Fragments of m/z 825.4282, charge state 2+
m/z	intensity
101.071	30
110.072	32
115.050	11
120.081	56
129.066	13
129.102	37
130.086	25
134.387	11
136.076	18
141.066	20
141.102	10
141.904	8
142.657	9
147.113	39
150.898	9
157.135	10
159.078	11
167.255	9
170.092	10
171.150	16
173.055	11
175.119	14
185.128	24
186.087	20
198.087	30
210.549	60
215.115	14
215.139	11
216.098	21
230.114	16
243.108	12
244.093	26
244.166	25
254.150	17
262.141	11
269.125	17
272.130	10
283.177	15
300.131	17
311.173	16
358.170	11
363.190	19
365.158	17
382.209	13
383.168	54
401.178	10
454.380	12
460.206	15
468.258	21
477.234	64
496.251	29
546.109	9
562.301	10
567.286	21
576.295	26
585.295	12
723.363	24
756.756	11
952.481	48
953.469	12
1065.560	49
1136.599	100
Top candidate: GGAGGTIALTQFVNTDK
Certainty: 99%
Chemical formula: C71H116N20O25
Mass error: -0.1 ppm
Explained intensity: 66%
Protein match: Probable extra-cytoplasmic solute receptor,putative component of transport system, tripartite tricarboxylate transport (TTT) family (H16_A3718, Q0K5E7)
Protein positions: 71-87
Observed mass: 1648.842 Da
Order not fixed by the main ion series: T10-Q11
Fragment annotation: 1136.599 y10 | 477.234 y4 | 120.081 immonium F | 383.168 b6-H2O | 1065.560 y9 | 952.481 y8 | 147.113 y1 | 129.102 y1-H2O | 198.087 internal NT-H2O | 101.071 immonium Q | 496.251 b7-H2O | 576.295 y5 | 130.086 y1-NH3 | 723.363 y6 | 185.128 internal IA | 216.098 internal NT | 567.286 b8-H2O | 141.066 internal GT-H2O | 186.087 b3 | 363.190 y3 | 300.131 b5 | 230.114 internal TQ | 460.206 y4-NH3 | 215.115 a4 | 129.066 internal GA | 243.108 b4 | 585.295 b8 | 262.141 y2 | 159.078 internal GT | 215.139 internal TI | 115.050 b2 | 157.135 internal IA-CO | 401.178 b6

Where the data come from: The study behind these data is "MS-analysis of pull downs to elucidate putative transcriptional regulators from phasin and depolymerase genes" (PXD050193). Sample species: Cupriavidus necator H16. Digest: trypsin. The mass spectrometer was Q Exactive HF. The peak lists were processed by MaxQuant, which moves fragments of known charge to their 1+ m/z.